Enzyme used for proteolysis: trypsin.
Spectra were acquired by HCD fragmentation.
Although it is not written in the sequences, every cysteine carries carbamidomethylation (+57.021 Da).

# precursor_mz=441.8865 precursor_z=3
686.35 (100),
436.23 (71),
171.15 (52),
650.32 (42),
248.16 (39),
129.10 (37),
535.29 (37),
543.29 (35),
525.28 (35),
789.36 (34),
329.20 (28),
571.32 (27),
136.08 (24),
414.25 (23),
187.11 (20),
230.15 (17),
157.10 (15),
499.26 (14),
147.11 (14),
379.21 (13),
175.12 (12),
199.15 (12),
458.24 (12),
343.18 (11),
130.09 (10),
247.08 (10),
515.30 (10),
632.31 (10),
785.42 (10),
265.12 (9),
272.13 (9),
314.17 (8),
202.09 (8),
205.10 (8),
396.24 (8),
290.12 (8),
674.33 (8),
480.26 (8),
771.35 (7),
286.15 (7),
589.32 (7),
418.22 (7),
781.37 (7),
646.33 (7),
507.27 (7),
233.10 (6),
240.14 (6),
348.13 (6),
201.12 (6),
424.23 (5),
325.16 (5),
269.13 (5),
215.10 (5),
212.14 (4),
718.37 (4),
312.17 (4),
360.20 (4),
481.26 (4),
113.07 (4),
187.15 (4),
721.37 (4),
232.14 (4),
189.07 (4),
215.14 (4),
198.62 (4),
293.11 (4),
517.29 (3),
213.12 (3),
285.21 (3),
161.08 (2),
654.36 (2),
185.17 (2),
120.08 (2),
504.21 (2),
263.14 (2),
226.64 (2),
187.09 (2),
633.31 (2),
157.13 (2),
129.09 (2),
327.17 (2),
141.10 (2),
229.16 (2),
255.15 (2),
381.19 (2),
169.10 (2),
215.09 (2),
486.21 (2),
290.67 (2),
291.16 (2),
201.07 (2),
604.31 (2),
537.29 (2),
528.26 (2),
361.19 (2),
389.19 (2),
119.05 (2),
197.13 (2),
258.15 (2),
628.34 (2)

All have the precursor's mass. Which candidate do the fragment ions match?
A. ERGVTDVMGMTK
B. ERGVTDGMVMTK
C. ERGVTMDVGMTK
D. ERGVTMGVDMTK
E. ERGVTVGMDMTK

ERGVTMDVGMTK, candidate C. How many b and y ions match? 8 for A, 7 for B, 12 for C, 9 for D and 7 for E.

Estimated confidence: 99%
Explained peaks: 129.10: y1-18, 130.09: y1-17, 147.11: y1, 157.10: int(GV), 161.08: int(GM-28), 187.11: int(DV-28), 189.07: int(GM), 201.12: int(VT), 205.10: int(TM-28), 215.09: int(TM-18), 215.10: int(DV), 230.15: y2-18, 233.10: int(TM), 240.14: int(GVT-18), 247.08: int(MD), 248.16: y2, 258.15: int(GVT), 263.14: b5-18(2+), 269.13: b2-17, 272.13: int(DVG), 286.15: b2, 290.12: int(GMT), 325.16: b3-18, 343.18: b3, 348.13: int(TMD), 361.19: y3-18, 379.21: y3, 389.19: int(GVTM), 414.25: int(RGVT), 418.22: y4-18, 424.23: b4-18, 436.23: y4, 515.30: a5, 517.29: y5-18, 535.29: y5, 543.29: b5, 632.31: y6-18, 646.33: a6, 650.32: y6, 674.33: b6, 771.35: b7-18, 781.37: y7, 789.36: b7